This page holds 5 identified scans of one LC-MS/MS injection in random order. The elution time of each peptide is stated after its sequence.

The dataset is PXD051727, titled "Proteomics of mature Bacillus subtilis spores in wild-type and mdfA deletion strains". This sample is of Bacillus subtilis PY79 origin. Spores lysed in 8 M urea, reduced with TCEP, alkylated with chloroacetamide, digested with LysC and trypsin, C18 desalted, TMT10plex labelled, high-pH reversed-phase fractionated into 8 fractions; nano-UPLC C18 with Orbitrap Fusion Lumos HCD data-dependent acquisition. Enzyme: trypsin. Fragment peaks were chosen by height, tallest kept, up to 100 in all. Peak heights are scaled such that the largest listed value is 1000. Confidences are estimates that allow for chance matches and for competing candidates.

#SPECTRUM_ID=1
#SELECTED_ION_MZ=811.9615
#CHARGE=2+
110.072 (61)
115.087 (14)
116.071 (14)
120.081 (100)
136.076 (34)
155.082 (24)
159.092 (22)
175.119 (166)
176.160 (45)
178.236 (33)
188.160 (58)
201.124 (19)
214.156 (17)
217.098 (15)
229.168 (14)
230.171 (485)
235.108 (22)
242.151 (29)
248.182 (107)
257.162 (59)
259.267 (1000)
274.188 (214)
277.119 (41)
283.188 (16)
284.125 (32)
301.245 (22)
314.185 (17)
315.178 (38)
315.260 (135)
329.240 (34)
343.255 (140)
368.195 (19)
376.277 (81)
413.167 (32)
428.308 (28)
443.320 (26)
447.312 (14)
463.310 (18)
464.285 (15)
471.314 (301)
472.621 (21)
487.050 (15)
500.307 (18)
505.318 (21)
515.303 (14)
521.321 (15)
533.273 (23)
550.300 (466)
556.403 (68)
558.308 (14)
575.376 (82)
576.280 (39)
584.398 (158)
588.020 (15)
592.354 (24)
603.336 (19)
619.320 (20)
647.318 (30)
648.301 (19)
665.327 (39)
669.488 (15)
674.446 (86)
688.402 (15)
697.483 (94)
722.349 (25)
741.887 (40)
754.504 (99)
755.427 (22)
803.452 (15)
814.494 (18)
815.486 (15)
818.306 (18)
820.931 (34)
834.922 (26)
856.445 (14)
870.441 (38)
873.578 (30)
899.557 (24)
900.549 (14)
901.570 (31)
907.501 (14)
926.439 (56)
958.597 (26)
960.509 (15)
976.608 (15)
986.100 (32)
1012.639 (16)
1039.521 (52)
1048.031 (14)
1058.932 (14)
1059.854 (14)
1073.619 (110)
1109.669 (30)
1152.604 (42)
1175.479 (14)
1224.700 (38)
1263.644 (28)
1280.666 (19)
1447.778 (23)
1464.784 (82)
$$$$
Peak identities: 120.081 -> imm(F), 175.119 -> y1, 214.156 -> int. QL-CO, 230.171 -> whole tag, 242.151 -> int. QL, 257.162 -> y2-NH3, 274.188 -> y2, 277.119 -> int. FE, 315.260 -> a1, 343.255 -> b1, 443.320 -> a2, 471.314 -> b2, 533.273 -> y4-NH3, 550.300 -> y4, 556.403 -> a3, 584.398 -> b3, 647.318 -> y5-H2O, 648.301 -> y5-NH3, 665.327 -> y5, 669.488 -> a4, 697.483 -> b4, 722.349 -> y6, 754.504 -> b5, 803.452 -> prec-NH3^2, 873.578 -> a6, 901.570 -> b6, 926.439 -> y8, 958.597 -> b7, 1039.521 -> y9, 1073.619 -> b8, 1152.604 -> y10, 1263.644 -> y11-NH3, 1280.666 -> y11
First choice: [+229.1629]-IQLIGFGN[+0.9840]FEVR
Reliability: 0.99
Other candidates: none close
RT (min): 95.6

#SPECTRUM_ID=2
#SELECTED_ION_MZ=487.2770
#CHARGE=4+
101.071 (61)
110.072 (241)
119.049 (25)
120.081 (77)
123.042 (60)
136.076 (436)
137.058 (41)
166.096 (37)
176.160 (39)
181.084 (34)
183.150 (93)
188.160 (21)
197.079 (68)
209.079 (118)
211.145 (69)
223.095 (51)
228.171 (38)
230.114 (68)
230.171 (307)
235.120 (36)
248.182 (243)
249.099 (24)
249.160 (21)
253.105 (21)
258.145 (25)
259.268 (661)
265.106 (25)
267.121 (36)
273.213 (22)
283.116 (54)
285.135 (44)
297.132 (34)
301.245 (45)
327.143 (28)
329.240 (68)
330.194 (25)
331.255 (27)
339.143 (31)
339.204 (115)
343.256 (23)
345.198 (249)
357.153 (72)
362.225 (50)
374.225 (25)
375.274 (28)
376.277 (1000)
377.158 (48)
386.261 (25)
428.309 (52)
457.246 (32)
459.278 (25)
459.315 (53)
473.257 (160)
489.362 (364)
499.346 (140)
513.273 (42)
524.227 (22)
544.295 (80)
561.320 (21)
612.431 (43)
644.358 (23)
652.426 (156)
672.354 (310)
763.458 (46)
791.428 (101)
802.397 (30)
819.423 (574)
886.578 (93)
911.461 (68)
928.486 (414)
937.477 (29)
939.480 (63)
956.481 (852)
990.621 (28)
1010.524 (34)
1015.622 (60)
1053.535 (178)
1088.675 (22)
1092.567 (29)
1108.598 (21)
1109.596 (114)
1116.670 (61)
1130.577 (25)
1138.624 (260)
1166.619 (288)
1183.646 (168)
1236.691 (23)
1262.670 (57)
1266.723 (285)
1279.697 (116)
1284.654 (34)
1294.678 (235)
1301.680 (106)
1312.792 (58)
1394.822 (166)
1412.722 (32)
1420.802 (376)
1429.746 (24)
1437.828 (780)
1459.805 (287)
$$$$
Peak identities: 101.071 -> imm(Q), 110.072 -> imm(H), 120.081 -> imm(F), 136.076 -> imm(Y), 183.150 -> int. PL-CO, 211.145 -> int. PL, 230.171 -> whole tag, 235.120 -> int. HP, 285.135 -> int. FH, 339.204 -> int. PLQ, 345.198 -> b1, 376.277 -> y1, 473.257 -> b2, 489.362 -> y2, 544.295 -> b3, 644.358 -> a4, 652.426 -> y3, 672.354 -> b4, 763.458 -> y4-NH3, 791.428 -> a5, 802.397 -> b5-NH3, 819.423 -> b5, 928.486 -> a6, 956.481 -> b6, 990.621 -> y6, 1053.535 -> b7, 1138.624 -> a8, 1166.619 -> b8, 1294.678 -> b9
First choice: [+229.1629]-N[+0.9840]QAQFHPLQYLK[+229.1629]
Reliability: 0.99
Other candidates: none close
RT (min): 67.1

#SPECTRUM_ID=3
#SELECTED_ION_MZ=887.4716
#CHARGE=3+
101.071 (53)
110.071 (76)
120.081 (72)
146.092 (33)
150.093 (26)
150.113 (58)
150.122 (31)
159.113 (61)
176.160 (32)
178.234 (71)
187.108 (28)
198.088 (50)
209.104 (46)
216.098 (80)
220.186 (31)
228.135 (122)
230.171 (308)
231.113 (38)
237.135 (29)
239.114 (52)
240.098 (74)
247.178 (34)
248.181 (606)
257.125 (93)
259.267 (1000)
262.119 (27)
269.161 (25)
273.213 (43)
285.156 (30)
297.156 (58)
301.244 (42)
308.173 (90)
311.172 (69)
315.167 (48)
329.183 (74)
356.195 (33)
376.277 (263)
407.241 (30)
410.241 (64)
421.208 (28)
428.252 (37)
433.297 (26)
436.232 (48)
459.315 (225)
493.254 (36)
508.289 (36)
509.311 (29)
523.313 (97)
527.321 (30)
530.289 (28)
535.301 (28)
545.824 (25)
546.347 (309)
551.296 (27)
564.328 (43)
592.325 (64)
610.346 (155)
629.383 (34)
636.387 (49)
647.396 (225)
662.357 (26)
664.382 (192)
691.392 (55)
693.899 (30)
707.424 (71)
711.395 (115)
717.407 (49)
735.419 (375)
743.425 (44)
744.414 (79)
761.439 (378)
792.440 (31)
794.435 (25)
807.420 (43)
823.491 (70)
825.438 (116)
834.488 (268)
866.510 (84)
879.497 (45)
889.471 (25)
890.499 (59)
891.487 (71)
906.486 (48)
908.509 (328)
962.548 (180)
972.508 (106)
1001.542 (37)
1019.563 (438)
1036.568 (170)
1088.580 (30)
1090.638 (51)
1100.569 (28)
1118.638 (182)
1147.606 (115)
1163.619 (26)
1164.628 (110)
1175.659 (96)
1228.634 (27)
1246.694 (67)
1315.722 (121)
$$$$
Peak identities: 101.071 -> imm(Q), 110.071 -> imm(H), 120.081 -> imm(F), 198.088 -> int. GAS-H2O, 216.098 -> int. GAS, 228.135 -> b2, 230.171 -> whole tag, 285.156 -> int. VQG, 297.156 -> int. NTV-H2O, 308.173 -> int. VHA, 311.172 -> b3-H2O, 315.167 -> int. NTV, 329.183 -> b3, 356.195 -> int. VQQ, 376.277 -> y1, 407.241 -> int. VVHA, 410.241 -> b4-H2O, 428.252 -> b4, 436.232 -> int. HAVQ, 459.315 -> y2-CH4SO, 509.311 -> b5-H2O, 523.313 -> y2, 527.321 -> b5, 546.347 -> y3-CH4SO, 610.346 -> y3, 636.387 -> a6, 647.396 -> y4-CH4SO, 664.382 -> b6, 707.424 -> a7, 711.395 -> y4, 717.407 -> b7-H2O, 735.419 -> b7, 761.439 -> y5-CH4SO, 807.420 -> y5-H2O, 825.438 -> y5, 834.488 -> b8, 908.509 -> y6-CH4SO, 962.548 -> b9, 972.508 -> y6, 1019.563 -> b10, 1036.568 -> y7-CH4SO, 1090.638 -> a11, 1100.569 -> y7, 1118.638 -> b11, 1164.628 -> y8-CH4SO, 1175.659 -> b12, 1228.634 -> y8, 1246.694 -> b13, 1315.722 -> b14-H2O
First choice: LNTVVHAVQGVGASVQQFNTSM[+15.9949]K[+229.1629]
Reliability: 0.99
Other candidates: none close
RT (min): 61.9

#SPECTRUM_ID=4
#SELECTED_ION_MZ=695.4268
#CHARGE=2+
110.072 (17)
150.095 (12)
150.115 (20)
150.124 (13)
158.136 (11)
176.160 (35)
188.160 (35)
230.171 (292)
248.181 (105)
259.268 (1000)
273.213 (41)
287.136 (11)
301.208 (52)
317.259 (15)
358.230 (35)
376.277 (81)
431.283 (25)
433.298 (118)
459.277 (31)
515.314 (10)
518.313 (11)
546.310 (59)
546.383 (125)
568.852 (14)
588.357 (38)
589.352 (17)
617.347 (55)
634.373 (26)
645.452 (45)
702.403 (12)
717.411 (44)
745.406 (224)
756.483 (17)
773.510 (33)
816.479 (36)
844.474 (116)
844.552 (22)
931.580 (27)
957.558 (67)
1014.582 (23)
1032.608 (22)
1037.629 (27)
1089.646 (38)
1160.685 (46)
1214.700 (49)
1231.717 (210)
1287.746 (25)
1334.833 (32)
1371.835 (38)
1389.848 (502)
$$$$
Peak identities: 230.171 -> whole tag, 273.213 -> a1, 287.136 -> int. SAQ, 301.208 -> b1, 358.230 -> b2, 376.277 -> y1, 431.283 -> a3, 433.298 -> y2, 459.277 -> b3, 518.313 -> a4, 546.310 -> b4, 546.383 -> y3, 589.352 -> a5, 617.347 -> b5, 645.452 -> y4, 717.411 -> a6, 745.406 -> b6, 756.483 -> y5-NH3, 773.510 -> y5, 816.479 -> a7, 844.474 -> b7, 844.552 -> y6, 931.580 -> y7, 957.558 -> b8, 1014.582 -> b9, 1089.646 -> y9, 1389.848 -> prec
First choice: [+229.1629]-AGTSAQVLGK[+229.1629]
Reliability: 0.99
Other candidates: none close
RT (min): 40.1

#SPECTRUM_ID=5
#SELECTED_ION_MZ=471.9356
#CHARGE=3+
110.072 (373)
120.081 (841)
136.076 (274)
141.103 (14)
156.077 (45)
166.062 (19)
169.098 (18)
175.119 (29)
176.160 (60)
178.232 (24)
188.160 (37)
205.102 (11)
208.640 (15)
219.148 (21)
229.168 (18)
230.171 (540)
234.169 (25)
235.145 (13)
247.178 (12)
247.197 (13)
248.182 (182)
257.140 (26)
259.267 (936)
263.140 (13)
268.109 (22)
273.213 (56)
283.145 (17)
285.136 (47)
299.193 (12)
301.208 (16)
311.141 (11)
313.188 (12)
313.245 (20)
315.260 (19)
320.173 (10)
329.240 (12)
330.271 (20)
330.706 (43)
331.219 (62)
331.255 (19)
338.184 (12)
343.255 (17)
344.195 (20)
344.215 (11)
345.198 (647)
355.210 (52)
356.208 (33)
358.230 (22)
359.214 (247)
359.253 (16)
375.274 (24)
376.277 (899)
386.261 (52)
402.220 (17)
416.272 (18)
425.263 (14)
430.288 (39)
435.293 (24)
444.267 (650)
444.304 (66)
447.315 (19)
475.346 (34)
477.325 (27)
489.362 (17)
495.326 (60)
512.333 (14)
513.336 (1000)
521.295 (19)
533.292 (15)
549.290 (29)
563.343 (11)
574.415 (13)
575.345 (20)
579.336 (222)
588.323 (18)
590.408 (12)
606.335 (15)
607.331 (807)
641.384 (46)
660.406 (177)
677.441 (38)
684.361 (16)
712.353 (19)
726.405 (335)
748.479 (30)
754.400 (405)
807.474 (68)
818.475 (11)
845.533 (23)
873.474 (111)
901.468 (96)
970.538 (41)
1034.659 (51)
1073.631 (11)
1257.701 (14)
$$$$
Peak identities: 110.072 -> imm(H), 120.081 -> imm(F), 136.076 -> imm(Y), 230.171 -> whole tag, 235.145 -> int. VY-CO, 257.140 -> int. FH-CO, 263.140 -> int. VY, 283.145 -> int. YF-CO, 285.136 -> int. FH, 311.141 -> int. YF, 330.706 -> y3^2, 345.198 -> b1, 359.253 -> y1-NH3, 376.277 -> y1, 416.272 -> a2, 444.267 -> b2, 495.326 -> y2-H2O, 513.336 -> y2, 579.336 -> a3, 607.331 -> b3, 660.406 -> y3, 726.405 -> a4, 754.400 -> b4, 807.474 -> y4, 873.474 -> a5, 901.468 -> b5, 970.538 -> y5
First choice: [+229.1629]-N[+0.9840]VYFFHK[+229.1629]
Reliability: 0.99
Other candidates: none close
RT (min): 60.4